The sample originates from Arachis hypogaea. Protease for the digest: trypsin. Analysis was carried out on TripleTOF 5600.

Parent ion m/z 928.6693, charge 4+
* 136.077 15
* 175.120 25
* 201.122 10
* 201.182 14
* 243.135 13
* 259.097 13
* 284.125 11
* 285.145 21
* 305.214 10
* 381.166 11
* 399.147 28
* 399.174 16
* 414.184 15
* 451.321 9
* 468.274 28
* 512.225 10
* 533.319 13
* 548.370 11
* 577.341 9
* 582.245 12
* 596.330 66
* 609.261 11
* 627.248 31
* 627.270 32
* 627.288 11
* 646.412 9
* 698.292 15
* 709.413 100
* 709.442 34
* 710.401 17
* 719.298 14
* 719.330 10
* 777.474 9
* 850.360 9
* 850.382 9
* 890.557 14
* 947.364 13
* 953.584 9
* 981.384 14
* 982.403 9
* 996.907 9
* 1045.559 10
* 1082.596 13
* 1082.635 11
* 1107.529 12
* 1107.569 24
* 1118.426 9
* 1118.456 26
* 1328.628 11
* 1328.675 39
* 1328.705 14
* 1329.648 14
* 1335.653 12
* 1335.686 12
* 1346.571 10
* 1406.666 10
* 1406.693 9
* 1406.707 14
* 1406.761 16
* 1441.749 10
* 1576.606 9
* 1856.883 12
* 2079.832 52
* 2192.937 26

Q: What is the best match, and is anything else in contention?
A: [iTRAQ8plex]-YQLPGEDLDALISVTTDDDLDHMMHEYDR
Probability: 99%

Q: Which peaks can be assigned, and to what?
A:
709.413,b3
596.330,b2
2079.832,y17
468.274,b1
399.147,internal PGED
1118.456,y8
2192.937,y18
175.120,y1
1107.569,b7
136.077,immonium Y
1406.707,b10
719.298,y5
981.384,y7
947.364,y15++
1335.686,b9
582.245,y4
284.125,y6+++
201.122,internal IS
1346.571,y10
305.214,tag ion
1576.606,y12
850.360,y6
982.403,y7 iso1
996.907,y16++

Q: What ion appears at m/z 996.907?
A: The annotation at m/z 996.907 is y16++, which stands for the last 16 residues (VTTDDDLDHMMHEYDR), charge 2+.

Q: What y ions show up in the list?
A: y1, y4, y5, y6, y7, y8, y10, y12, y15, y16, y17 and y18.

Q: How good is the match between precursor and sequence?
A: The deviation from the calculated m/z of 928.6829 is -14.6 ppm.